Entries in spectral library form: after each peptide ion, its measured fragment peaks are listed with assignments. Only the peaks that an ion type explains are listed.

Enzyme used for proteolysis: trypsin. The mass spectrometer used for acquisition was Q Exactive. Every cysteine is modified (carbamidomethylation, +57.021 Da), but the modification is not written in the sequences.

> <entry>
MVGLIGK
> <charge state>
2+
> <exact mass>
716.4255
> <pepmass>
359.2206
mz:72.082 height:130 assignment:Imm-V
mz:84.081 height:132 assignment:Imm-K-NH3
mz:86.097 height:626 assignment:Imm-L/I
mz:104.053 height:841 assignment:Imm-M
mz:129.103 height:220 assignment:y1-H2O
mz:130.086 height:60 assignment:y1-NH3
mz:143.118 height:200 assignment:int. GL-CO
mz:147.113 height:216 assignment:y1
mz:171.113 height:80 assignment:int. GL
mz:186.124 height:127 assignment:y2-H2O
mz:187.108 height:20 assignment:y2-NH3
mz:203.122 height:999 assignment:a2
mz:204.134 height:674 assignment:y2
mz:231.116 height:111 assignment:b2
mz:270.181 height:189 assignment:int. VGL
mz:284.197 height:31 assignment:int. GLI
mz:288.138 height:42 assignment:b3
mz:299.210 height:17 assignment:y3-H2O
mz:317.219 height:431 assignment:y3
mz:341.218 height:38 assignment:int. GLIG
mz:430.303 height:54 assignment:y4
mz:487.324 height:709 assignment:y5
mz:586.392 height:272 assignment:y6
END
Confidence: 0.99

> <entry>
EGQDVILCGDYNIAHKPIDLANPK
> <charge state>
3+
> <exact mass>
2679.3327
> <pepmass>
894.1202
mz:244.166 height:341 assignment:y2
mz:297.119 height:391 assignment:b3-H2O
mz:412.146 height:640 assignment:b4-H2O
mz:430.154 height:153 assignment:b4
mz:511.216 height:194 assignment:b5-H2O
mz:542.330 height:226 assignment:y5
mz:867.494 height:817 assignment:y8
mz:995.591 height:405 assignment:y9
mz:1132.648 height:339 assignment:y10
mz:1203.685 height:415 assignment:y11
mz:1593.874 height:277 assignment:y14
mz:1765.921 height:314 assignment:y16
mz:1907.938 height:405 assignment:y17-H2O
mz:1925.950 height:794 assignment:y17
mz:2039.040 height:999 assignment:y18
mz:2152.120 height:856 assignment:y19
END
Confidence: 0.99